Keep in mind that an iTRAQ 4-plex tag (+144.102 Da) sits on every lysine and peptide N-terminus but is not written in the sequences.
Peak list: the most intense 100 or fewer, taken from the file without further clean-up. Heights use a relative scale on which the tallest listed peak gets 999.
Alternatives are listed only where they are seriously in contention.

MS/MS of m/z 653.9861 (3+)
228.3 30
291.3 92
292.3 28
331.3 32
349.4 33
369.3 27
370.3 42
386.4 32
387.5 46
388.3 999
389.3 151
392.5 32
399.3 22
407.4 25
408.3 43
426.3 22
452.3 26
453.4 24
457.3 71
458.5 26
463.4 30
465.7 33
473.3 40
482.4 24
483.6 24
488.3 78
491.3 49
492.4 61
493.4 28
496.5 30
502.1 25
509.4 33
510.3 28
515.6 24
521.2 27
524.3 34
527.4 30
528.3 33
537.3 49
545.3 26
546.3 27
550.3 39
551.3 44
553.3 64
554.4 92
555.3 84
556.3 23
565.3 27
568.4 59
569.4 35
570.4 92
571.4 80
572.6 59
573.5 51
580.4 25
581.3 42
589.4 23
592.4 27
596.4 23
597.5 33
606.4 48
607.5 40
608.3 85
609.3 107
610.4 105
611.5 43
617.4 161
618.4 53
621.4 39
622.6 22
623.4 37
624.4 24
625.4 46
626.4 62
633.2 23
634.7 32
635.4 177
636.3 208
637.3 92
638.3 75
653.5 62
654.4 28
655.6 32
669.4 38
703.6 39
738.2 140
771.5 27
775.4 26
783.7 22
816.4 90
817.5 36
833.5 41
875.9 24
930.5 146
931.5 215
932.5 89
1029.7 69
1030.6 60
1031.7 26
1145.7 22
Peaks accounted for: 291.3 (y1), 388.3 (y2), 669.4 (y4), 816.4 (y5), 931.5 (y6), 488.3 (b2), 617.4 (b3), 930.5 (b6), 1029.7 (b7), 370.3 (y2-H2O), 537.3 (y3-H2O), 833.5 (y6-H3PO4), 738.2 (b11-H3PO4 2+), 389.3 (y2 isotope), 618.4 (b3 isotope), 817.5 (y5 isotope)
Proposed peptide: KAEPSEVDM(ox)NS(ph)PK
Assignment confidence: 0.99
Mods: oxidation on M9 and phosphorylation on S11
Chemical formula: C71[13C]9H135N19[15N]3O30PS
Calculated monoisotopic mass: 1958.9386 Da
Bonds covered: 8 of 12
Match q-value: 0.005
Protein: Nucleolar RNA helicase 2 (DDX21, Q9NR30)
Position in protein: 61-73
Protein's organism: Homo sapiens
Residues whose order the peaks leave open: K1-A2, P4-E6, N10-S11

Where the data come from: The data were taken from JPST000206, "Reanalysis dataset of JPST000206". Taxon: Homo sapiens. The sample: strain: HCT116; material: cells; extract: IMAC phosphopeptide enrichment; itraq mix: metastatic clone (116, 117) and non-metastatic parent clone (114, 115). Enzyme: trypsin. MS/MS acquired on LTQ Orbitrap Velos. Fragment tolerance: 0.5 m/z.